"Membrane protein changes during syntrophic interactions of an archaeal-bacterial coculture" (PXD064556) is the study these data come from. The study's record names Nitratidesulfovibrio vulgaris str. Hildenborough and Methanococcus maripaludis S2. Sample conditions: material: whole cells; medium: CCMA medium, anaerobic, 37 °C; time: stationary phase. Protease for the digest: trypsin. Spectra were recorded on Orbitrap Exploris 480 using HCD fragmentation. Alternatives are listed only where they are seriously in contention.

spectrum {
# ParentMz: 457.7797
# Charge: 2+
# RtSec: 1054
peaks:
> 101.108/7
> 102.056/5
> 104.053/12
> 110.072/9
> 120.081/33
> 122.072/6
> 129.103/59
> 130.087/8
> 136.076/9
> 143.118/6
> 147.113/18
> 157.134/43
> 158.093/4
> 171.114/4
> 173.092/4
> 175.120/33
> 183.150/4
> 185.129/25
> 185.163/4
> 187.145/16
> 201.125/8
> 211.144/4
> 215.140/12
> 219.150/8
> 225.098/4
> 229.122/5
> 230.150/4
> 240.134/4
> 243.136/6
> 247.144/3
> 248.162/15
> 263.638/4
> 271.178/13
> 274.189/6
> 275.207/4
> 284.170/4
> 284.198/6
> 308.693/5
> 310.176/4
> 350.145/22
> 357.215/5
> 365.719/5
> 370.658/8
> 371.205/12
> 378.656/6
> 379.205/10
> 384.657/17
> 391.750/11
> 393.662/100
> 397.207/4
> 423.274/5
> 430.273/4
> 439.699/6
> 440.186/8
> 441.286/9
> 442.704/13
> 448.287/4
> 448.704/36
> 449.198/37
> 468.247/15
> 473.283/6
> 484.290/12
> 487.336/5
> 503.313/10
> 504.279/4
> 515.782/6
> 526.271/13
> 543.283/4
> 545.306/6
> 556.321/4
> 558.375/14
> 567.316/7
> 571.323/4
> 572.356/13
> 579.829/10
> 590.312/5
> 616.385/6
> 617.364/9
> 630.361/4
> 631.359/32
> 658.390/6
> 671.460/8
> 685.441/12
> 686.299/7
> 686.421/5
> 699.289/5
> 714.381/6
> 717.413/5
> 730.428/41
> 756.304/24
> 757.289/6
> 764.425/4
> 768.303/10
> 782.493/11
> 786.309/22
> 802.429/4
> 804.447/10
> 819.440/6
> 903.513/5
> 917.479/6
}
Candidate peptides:
* AIVFISHK - 0.99
Modifications: none
Formula: C44H71N11O10
Protein match: Branched chain amino acid ABC transporter, ATP-binding protein (DVU_1070, Q72D59)
Location: 186-193
Neutral mass: 913.545 Da
Peaks accounted for: {"101.108": "Imm-K", "110.072": "Imm-H", "120.081": "Imm-F", "129.103": "y1-H2O", "130.087": "y1-NH3", "147.113": "y1", "157.134": "a2", "185.129": "b2", "284.170": "y2", "284.198": "b3", "365.719": "y6^2+", "371.205": "y3", "484.290": "y4", "631.359": "y5", "730.428": "y6"}
Probable second peptide in the scan: IKDIVSDVVEKK (3+), giving y2 275.207, b3 357.215, y6 717.413, y7 804.447, y8 903.513